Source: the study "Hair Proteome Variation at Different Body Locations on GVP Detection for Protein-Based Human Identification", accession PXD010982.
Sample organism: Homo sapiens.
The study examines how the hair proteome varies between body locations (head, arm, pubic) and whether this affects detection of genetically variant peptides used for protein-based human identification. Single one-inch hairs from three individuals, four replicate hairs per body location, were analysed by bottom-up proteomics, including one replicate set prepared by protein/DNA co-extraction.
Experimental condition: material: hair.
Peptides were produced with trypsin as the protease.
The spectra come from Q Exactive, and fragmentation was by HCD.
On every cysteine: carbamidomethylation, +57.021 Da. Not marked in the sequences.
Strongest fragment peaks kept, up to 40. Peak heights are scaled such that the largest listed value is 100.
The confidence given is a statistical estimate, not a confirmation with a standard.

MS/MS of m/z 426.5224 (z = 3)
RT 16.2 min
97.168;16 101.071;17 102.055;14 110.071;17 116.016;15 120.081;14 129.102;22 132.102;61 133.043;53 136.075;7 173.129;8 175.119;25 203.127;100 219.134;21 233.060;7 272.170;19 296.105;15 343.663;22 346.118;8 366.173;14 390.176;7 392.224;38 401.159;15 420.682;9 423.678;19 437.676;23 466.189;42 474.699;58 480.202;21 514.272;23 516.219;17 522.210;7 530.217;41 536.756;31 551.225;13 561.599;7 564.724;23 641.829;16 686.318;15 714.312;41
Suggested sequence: CYRPHCGQSL (0.99)
Elemental formula: C52H80N18O16S2
Error: +1.0 ppm
Intensity explained: 43%
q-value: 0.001
Source protein: Keratin-associated protein 4-4 (KRTAP4-4, Q9BYR3)
Protein's organism: Homo sapiens
Cleavage: one end was not made by the enzyme
Marked peaks: 101.07 is immonium Q, 110.07 is immonium H, 132.10 is y1, 133.04 is a1, 136.08 is immonium Y, 219.13 is y2, 296.11 is a2, 346.12 is int CGQ, 437.68 is b6 2+, 466.19 is b7 2+, 480.20 is b3, 530.22 is b8 2+, 564.72 is b9-H2O 2+, 686.32 is a5, 714.31 is b5